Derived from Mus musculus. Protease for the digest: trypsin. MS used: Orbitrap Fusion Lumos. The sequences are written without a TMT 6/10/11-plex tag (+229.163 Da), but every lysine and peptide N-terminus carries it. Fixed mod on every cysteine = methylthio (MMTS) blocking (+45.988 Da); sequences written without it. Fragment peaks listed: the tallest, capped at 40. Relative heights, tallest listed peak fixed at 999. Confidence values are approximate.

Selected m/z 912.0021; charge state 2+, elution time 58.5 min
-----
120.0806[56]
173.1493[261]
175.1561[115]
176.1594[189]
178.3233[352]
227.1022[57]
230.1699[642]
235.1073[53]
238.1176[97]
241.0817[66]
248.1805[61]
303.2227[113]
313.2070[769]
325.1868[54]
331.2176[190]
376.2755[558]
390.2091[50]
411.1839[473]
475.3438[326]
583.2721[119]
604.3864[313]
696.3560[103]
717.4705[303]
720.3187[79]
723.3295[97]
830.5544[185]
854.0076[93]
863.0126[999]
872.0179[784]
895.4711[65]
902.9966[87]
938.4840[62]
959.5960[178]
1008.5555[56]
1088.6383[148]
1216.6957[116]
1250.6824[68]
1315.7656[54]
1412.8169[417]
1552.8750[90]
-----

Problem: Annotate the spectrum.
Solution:
376.28,y1 +K
475.34,y2 +V
604.39,y3 +E
717.47,y4 +I
830.55,y5 +I
959.60,y6 +E
1088.64,y7 +E
1216.70,y8 +Q
1315.77,y9 +V
1412.82,y10 +P
411.18,b1 +T[+79.9663]
895.47,b6-H3PO4
1008.56,b7-H3PO4
1250.68,b9-H3PO4
863.01,precursor-H3PO4^2
903.00,precursor-H2O^2
325.19,internal PVQ
583.27,internal PVQEE
696.36,internal PVQEEI
230.17,whole tag

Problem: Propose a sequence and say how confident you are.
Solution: T[+79.9663]PVQEEIIEVK
Confidence: secure